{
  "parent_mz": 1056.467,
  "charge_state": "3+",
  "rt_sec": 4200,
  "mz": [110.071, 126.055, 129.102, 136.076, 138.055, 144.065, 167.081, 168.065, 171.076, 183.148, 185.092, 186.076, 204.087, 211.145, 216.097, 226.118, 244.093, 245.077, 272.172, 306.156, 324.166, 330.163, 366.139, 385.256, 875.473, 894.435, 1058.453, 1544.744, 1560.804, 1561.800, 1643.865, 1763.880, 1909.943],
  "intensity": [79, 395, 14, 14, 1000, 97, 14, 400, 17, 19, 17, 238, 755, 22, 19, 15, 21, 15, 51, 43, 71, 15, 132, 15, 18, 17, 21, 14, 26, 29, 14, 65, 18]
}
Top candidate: ITDIEN[Glycan:HexNAc4Hex4Fuc1]GTFANIPR - probable
Formula: C130H211N23O67; Calculated monoisotopic mass: 3166.3811 Da; Share of listed intensity explained: 79%; Backbone bonds with an ion: 4 of 13; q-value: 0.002; Observed mass: 3166.379 Da
Peak identities:
ion	m/z
y_2	272.172
y_3	385.256
y_8	875.473
b_3	330.163
HexNAc fragment	138.055
HexNAc fragment	144.065
HexNAc-2H2O	168.065
HexNAc-H2O	186.076
HexNAc	204.087
HexHexNAc	366.139
Y0	1560.804
Y1	1763.880
Y1+Fuc	1909.943
int. IP-CO	183.148
int. IP	211.145
int. EN-CO	216.097
int. EN	244.093
Y0 iso1	1561.800

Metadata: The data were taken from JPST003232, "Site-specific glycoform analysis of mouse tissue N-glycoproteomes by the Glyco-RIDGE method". Material from Mus musculus was analysed. The study maps site-specific N-glycoforms across six mouse tissues (kidney, liver, pancreas, spleen, stomach, testis) to compare glycan heterogeneity between tissues. It uses an MS1-based glycopeptide detection method (Glyco-RIDGE). Glycopeptides were desialylated and some were fractionated on reversed-phase (ODS) before LC-MS. Experimental condition: material: stomach. Cleavage enzyme: trypsin. Spectra were acquired on LTQ Orbitrap Velos.